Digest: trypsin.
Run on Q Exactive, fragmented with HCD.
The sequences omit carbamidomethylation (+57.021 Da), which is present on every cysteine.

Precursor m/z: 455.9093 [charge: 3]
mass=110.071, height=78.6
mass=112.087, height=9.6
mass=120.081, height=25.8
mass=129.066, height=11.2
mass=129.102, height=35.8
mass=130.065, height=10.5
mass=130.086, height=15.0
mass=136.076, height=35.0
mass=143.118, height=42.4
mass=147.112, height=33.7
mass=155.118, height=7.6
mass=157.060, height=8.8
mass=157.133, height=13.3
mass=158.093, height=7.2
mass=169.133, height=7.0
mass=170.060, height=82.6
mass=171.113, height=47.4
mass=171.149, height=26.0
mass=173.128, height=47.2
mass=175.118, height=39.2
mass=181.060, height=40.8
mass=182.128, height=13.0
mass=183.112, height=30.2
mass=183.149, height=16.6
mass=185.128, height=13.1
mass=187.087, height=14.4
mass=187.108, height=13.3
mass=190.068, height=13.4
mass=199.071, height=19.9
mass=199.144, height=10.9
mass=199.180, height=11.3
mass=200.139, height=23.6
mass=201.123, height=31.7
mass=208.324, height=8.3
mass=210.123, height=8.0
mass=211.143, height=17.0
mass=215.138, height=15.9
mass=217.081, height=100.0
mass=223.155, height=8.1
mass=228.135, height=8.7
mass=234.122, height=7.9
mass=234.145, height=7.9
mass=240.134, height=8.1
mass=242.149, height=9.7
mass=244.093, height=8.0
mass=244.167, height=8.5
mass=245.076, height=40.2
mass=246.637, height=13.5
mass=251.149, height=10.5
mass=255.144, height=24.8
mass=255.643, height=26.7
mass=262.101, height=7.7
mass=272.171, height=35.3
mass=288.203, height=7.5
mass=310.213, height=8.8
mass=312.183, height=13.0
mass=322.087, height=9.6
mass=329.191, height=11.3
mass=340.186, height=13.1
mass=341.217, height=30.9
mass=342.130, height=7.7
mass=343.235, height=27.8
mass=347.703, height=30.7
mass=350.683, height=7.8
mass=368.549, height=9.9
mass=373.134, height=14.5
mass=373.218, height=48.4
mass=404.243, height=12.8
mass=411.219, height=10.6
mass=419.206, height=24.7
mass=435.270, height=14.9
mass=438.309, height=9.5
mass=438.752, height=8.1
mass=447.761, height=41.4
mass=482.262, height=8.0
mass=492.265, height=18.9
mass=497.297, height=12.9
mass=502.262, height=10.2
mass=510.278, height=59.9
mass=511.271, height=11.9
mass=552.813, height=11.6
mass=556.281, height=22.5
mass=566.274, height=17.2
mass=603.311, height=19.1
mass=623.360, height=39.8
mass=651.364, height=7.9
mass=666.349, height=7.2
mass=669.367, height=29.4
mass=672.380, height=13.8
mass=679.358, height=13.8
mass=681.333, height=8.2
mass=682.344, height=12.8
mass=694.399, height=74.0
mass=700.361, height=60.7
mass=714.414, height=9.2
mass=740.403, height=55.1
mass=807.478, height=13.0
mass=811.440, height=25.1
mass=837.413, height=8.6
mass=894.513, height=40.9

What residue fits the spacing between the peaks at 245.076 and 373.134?
A difference of 128.058 is observed; it matches glutamine (Q), residue mass 128.059.

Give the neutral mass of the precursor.
Computed: 1364.706 Da. Method: (m/z − 1.00728) × 3.

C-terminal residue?
R = arginine.

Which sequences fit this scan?
DEQVSIALHTPR [secure]

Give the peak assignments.
110.071 -> imm(H); 112.087 -> imm(R-17); 158.093 -> y1-17; 175.118 -> y1; 217.081 -> a2; 245.076 -> b2; 246.637 -> y4-18^2; 255.144 -> y2-17; 255.643 -> y4^2; 272.171 -> y2; 312.183 -> y5^2; 347.703 -> y6^2; 373.134 -> b3; 373.218 -> y3; 404.243 -> y7^2; 435.270 -> internal IALH; 438.752 -> y8-18^2; 447.761 -> y8^2; 492.265 -> y4-18; 497.297 -> y9^2; 510.278 -> y4; 552.813 -> y10-17^2; 623.360 -> y5; 694.399 -> y6; 807.478 -> y7; 894.513 -> y8

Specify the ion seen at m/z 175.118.
What appears at m/z 175.118 is y1, namely the last residue (R), charge 1+.